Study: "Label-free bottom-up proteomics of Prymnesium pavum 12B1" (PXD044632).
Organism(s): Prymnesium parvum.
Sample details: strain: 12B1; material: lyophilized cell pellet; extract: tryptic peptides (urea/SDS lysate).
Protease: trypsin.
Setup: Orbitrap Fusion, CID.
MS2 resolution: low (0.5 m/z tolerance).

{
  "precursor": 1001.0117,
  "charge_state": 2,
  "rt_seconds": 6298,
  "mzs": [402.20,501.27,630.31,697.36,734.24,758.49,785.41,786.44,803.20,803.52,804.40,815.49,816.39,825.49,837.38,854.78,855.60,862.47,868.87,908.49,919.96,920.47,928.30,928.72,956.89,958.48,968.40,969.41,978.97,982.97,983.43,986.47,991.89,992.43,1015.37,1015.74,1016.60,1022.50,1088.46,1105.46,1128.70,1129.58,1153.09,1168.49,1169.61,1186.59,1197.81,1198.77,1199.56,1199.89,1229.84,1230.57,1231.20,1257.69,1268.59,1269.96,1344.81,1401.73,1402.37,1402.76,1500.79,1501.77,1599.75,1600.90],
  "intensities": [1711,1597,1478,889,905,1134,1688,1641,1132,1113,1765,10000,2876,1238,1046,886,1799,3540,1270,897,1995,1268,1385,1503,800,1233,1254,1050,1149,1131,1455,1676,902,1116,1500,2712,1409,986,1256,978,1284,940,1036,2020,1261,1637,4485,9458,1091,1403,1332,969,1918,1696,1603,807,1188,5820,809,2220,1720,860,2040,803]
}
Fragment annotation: [(402.20, "y3"), (501.27, "b6 or y4"), (630.31, "y5"), (758.49, "y6"), (815.49, "y7"), (816.39, "y7 isotope"), (958.48, "a11"), (968.40, "b11-H2O"), (986.47, "b11"), (991.89, "prec-H2O++"), (1128.70, "y10"), (1129.58, "y10 isotope"), (1168.49, "b13-H2O"), (1169.61, "b13-H2O isotope"), (1186.59, "b13"), (1257.69, "y11"), (1344.81, "y12"), (1401.73, "y13"), (1500.79, "y14"), (1501.77, "y14 isotope"), (1599.75, "b17"), (1600.90, "b17 isotope")]
Potential peptides:
#1 EGGVSAVGSELSIGQEVQVR (confidence 99%)
Modifications: none; Theoretical neutral mass: 2000.0174 Da; Matched intensity: 40%; Cleavages seen: 10 of 19; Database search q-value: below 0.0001; Protein match: S1 motif domain-containing protein (AB1Y20_008465, A0AB34IUL3); Location: 215-234; Species: Prymnesium parvum; Precursor neutral mass: 2000.009 Da; Residues the ladder does not order: E1-A6, S12-I13, E16-V17, Q18-R20